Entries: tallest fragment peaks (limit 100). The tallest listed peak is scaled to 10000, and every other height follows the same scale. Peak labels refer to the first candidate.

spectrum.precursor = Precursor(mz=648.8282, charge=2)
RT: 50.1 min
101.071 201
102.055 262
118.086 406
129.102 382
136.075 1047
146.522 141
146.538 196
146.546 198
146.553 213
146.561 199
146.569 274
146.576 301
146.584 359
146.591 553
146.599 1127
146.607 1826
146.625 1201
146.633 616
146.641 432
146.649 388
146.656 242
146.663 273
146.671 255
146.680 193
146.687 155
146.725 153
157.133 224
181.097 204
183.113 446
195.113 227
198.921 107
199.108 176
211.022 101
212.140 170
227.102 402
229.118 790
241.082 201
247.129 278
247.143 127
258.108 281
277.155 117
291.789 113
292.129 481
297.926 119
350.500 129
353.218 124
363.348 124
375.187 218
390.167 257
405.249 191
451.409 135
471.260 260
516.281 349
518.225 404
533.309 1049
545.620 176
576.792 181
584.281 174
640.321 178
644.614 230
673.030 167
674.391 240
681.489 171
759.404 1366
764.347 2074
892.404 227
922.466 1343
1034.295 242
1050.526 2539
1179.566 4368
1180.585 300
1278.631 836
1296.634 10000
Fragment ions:
* 1179.566 = b9
* 1050.526 = b8
* 764.347 = y6
* 759.404 = b6
* 922.466 = b7
* 533.309 = b4
* 136.075 = imm(Y)
* 229.118 = y2-H2O
* 118.086 = y1
* 518.225 = int. YQPE
* 516.281 = b4-NH3
* 247.129 = y2
* 102.055 = imm(E)
* 390.167 = int. PEY
* 892.404 = y7
* 375.187 = y3
* 101.071 = imm(Q)
* 405.249 = b3
Top candidate: KLYQPEYQEV (confidence 99%)
Chemical formula: C60H89N13O19
Monoisotopic mass: 1295.6398 Da
Explained intensity: 39%
Backbone bonds with an ion: 6 of 9
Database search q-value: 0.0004

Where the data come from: Organism(s): Homo sapiens. Recorded for this sample: run type: fraction series; strain: SK-N-MC expressing HLA-A*02:01; material: cells; health: Ewing sarcoma; treatment: untreated; extract: HLA class I peptides (bb7.2 immunoprecipitation); fraction: 6. Data were acquired on peptides that had not been treated with a protease. The instrument used was Orbitrap Fusion.